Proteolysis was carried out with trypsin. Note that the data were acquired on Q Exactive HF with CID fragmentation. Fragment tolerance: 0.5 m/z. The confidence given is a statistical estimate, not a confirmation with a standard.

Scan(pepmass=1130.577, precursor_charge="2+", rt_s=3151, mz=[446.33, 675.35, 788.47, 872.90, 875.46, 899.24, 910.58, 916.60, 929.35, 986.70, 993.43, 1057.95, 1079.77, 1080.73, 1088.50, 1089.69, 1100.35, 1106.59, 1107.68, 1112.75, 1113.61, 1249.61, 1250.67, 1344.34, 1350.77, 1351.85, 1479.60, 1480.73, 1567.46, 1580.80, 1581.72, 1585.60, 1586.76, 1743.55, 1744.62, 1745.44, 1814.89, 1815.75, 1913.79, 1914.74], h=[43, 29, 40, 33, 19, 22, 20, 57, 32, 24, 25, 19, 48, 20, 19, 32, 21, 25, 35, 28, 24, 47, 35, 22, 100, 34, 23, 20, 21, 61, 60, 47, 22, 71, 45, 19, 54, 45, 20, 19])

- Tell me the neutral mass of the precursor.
  Computed: 2259.139 Da. Method: (m/z − 1.00728) × 2.

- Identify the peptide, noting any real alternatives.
  AAFNLYTETLGYKINDVEAK
Posterior probability: 0.99

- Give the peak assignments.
  y4 = 446.33, y6 = 675.35, y7 = 788.47, y15 2+ = 872.90, b8 = 910.58, y8 = 916.60, y16 2+ = 929.35, b9-H2O = 993.43, y9 = 1079.77, y9 isotope = 1080.73, b10-H2O = 1106.59, y11 = 1249.61, y11 isotope = 1250.67, y12 = 1350.77, y12 isotope = 1351.85, y13 = 1479.60, y13 isotope = 1480.73, y14 = 1580.80, y14 isotope = 1581.72, b14 = 1585.60, b14 isotope = 1586.76, y15 = 1743.55, y15 isotope = 1744.62, b16 = 1814.89, b16 isotope = 1815.75, b17 = 1913.79, b17 isotope = 1914.74